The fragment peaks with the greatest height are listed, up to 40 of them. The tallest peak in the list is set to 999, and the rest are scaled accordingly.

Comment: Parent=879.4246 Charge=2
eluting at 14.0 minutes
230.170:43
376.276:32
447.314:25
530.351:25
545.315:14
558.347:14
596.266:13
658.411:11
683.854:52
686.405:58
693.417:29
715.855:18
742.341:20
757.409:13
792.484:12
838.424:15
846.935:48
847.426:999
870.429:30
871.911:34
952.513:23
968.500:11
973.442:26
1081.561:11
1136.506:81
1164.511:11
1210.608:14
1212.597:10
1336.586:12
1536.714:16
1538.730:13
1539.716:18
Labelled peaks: 376.276 y(1), 447.314 y(2), 757.409 y(4), 715.855 y(9)(2+), 742.341 b(6), 1164.511 b(9), 530.351 y(3)-CH4SO, 693.417 y(4)-CH4SO, 792.484 y(5)-CH4SO, 952.513 y(6)-CH4SO, 1081.561 y(7)-CH4SO, 1210.608 y(8)-CH4SO, 683.854 y(9)-CH4SO(2+), 596.266 b(5)-NH3, 1136.506 a(9), 847.426 p-CH4SO(2+), 870.429 p-H2O(2+), 230.170 intact tag
Interpretation: (ac)-AVDREEC(cam)VYM(ox)AK(tmt)
P(correct): 90%
Precursor mass error: +1.1 ppm | Backbone bonds with an ion: 6 of 11 | Source protein: 14-3-3-like protein (P52908) | Residues: 2-13 | Organism: Chlamydomonas reinhardtii | Stretches of unproven order: A1-D3, R4-E6, C7-V8

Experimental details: The material is from Chlamydomonas reinhardtii. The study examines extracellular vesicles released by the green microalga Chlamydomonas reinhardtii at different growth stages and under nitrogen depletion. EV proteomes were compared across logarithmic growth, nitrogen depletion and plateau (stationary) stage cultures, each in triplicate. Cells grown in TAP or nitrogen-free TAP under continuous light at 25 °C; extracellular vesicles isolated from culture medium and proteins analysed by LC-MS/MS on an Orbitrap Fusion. Experimental condition: material: extracellular vesicles from culture medium. Digested with trypsin. Precursors were fragmented using HCD; instrument: Orbitrap Fusion.